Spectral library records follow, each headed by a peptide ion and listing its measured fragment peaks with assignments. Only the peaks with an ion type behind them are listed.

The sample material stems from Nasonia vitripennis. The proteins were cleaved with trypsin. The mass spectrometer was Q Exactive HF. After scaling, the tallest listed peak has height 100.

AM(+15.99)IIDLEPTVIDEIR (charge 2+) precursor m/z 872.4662
155.0814	1	b2-CH4SO
175.1198	3	y1
199.1798	4	internal-II-CO
219.0790	63	b2
227.1755	2	internal-II
229.1178	1	internal-ID
233.1320	3	internal-M(+15.99)I-CO
261.1258	1	internal-M(+15.99)I
268.1661	3	b3-CH4SO
288.2020	8	y2
304.1691	4	a3
332.1624	45	b3
342.2010	7	internal-IID
358.1607	1	internal-DLE
374.2106	4	internal-M(+15.99)II
417.2466	15	y3
445.2459	8	b4
471.2432	1	internal-IDLE
489.2359	2	internal-M(+15.99)IID
496.2759	4	b5-CH4SO
532.2720	6	y4
542.2674	4	b5-H2O
560.2739	13	b5
609.3598	3	b6-CH4SO
628.3355	1	y5-NH3
645.3606	8	y5
655.3391	3	b6-H2O
673.3582	4	b6
738.4012	3	b7-CH4SO
744.4213	2	y6
802.3997	4	b7
845.4709	3	y7
924.5127	2	y8-H2O
942.5216	100	y8
1053.5443	6	y9-H2O
1071.5636	40	y9
1184.6460	26	y10
1281.6626	1	y11-H2O
1299.6753	58	y11
1412.7589	31	y12
1525.8467	14	y13
Certainty: near certain

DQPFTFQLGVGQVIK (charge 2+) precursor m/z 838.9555
120.0808	40	immonium F
129.1020	35	y1-H2O
130.0860	14	y1-NH3
147.1123	33	y1
186.0869	11	internal-GQ
217.1330	68	internal-PF-CO
226.0816	12	b2-H2O
227.0662	27	b2-NH3
244.0923	73	b2
245.1275	51	internal-PF
249.1227	16	internal-FT
260.1960	24	y2
285.1554	12	internal-VGQ
328.1639	25	internal-PFT-H2O
341.1449	14	b3
346.1756	44	internal-PFT
359.2635	13	y3
487.3196	8	y4
544.3436	51	y5
589.2603	9	b5
621.2995	23	internal-PFTFQ
643.4105	12	y6
700.4344	100	y7
708.4067	35	y13-H2O^2
717.4096	73	y13^2
734.3873	21	internal-PFTFQL
813.5193	61	y8
830.4330	8	precursor-NH3^2
924.5572	25	y9-NH3
1088.6523	71	y10
1189.6926	84	y11
1433.8146	80	y13
Certainty: near certain

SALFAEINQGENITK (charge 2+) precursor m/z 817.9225
120.0808	26	immonium F
129.1021	8	y1-H2O
131.0812	13	a2
147.1125	12	y1
159.0762	37	b2
191.1168	10	internal-FA-CO
201.0859	8	internal-AE
219.1129	15	internal-FA
233.1634	18	internal-LF-CO
243.1083	5	internal-NQ
248.1595	32	y2
254.1494	7	b3-H2O
261.1591	13	internal-LF
272.1595	100	b3
332.1956	11	internal-ALF
348.1534	20	internal-FAE
356.1905	3	internal-INQ
361.2422	7	y3
391.2334	14	a4
401.2175	16	b4-H2O
419.2289	19	b4
429.1694	3	internal-NQGE
461.2404	10	internal-LFAE
462.2714	10	a5
472.2497	16	b5-H2O
475.2854	29	y4
490.2664	13	b5
601.2944	15	b6-H2O
604.3253	9	y5
619.3079	19	b6
661.3500	44	y6
732.3840	6	b7
771.3966	5	y7-H2O
772.3834	15	y7-NH3
789.4084	18	y7
886.4225	15	y8-NH3
903.4510	92	y8
999.5043	8	y9-NH3
1016.5344	69	y9
1127.5769	11	y10-H2O
1128.5563	11	y10-NH3
1145.5769	75	y10
1199.5808	10	y11-NH3
1216.6130	91	y11
1363.6829	43	y12
Certainty: near certain

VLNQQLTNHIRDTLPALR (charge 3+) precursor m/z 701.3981
175.1191	28	y1
185.1647	63	a2
197.1284	13	internal-LT-H2O
213.1594	27	b2
215.1385	16	internal-LT
228.1332	11	internal-LN
243.1076	20	internal-NQ
327.2021	9	b3
456.2879	12	y4
596.3522	13	y10^2
630.6782	12	y16^3
631.0102	20	y16^3 iso1
653.3677	33	y11^2
670.4198	13	y6
703.8973	57	y12^2
760.4375	92	y13^2
815.9546	20	y14-NH3^2
824.4689	75	y14^2
879.9782	16	y15-NH3^2
888.4982	43	y15^2
937.0055	27	y16-NH3^2
945.5223	100	y16^2
1002.0530	10	y17^2
Certainty: near certain